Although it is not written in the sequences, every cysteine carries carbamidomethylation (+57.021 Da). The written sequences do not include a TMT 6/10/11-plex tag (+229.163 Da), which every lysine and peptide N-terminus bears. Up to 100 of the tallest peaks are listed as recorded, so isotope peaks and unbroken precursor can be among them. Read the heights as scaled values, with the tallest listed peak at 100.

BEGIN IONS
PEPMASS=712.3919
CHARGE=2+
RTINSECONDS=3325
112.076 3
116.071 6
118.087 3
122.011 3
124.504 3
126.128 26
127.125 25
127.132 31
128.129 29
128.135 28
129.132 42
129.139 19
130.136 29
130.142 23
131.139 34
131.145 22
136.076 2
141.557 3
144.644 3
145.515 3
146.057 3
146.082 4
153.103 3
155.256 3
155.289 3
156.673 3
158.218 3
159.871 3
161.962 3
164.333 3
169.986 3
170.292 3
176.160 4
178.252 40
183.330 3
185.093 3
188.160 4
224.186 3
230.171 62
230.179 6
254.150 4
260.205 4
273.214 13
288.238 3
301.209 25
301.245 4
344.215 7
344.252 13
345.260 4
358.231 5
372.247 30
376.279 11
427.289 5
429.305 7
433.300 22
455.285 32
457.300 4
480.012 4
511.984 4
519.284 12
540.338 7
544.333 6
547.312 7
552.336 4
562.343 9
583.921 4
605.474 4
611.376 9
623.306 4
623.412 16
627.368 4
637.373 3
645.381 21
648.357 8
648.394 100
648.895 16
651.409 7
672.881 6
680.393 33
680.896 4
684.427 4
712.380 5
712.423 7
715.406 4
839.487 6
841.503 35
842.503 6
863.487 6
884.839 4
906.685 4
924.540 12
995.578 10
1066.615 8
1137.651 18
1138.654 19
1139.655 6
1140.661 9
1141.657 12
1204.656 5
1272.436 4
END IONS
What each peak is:
- y_1+, 376.279
- y_2+, 433.300
- y_3+, 562.343
- b_1+, 301.209
- b_2+, 372.247
- b_3+, 519.284
- b_5+, 715.406
- y_3-H2O+, 544.333
- y_4-CH4SO+, 645.381
- y_6-CH4SO+, 841.503
- b_3-CH4SO+, 455.285
- b_4-CH4SO+, 552.336
- b_5-CH4SO+, 651.409
- a_1+, 273.214
- a_2+, 344.252
- precursor-CH4SO++, 680.393
- whole tag, 230.171
- reporter ion, 126.128
- reporter ion, 127.125
- reporter ion, 127.132
- reporter ion, 128.129
- reporter ion, 128.135
- reporter ion, 129.132
- reporter ion, 129.139
- reporter ion, 130.136
- reporter ion, 130.142
- reporter ion, 131.139
- reporter ion, 131.145
- precursor-CH4SO++ isotope, 680.896
- y_6-CH4SO+ isotope, 842.503
Best match: AAM[+15.9949]PVM[+15.9949]EGK, 99%
Modifications: oxidation on M3 and oxidation on M6 | Formula: C55[13C]8H108N12[15N]2O18S2 | Calculated monoisotopic mass: 1422.7617 Da | Precursor error: +5.3 ppm | Cleavages seen: 7 of 8 | Protein match: Malate dehydrogenase (Oxaloacetate-decarboxylating) (NADP(+)) (Dhaf_0902, B8FY78) | Protein positions: 83-91 | Species: Desulfitobacterium hafniense | Measured neutral mass: 1422.769 Da | Order not shown by the fragments: P4-V5

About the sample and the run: The sample derives from Desulfitobacterium hafniense DCB-2. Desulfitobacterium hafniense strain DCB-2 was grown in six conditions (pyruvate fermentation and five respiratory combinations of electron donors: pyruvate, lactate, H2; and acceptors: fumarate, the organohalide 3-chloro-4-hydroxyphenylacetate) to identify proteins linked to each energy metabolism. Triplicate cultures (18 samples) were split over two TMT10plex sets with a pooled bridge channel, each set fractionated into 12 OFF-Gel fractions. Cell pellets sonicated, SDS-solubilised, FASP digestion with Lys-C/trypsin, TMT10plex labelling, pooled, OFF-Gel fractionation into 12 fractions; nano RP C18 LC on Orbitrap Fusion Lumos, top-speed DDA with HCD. Digestion: trypsin. These are HCD spectra acquired on Orbitrap Fusion Lumos.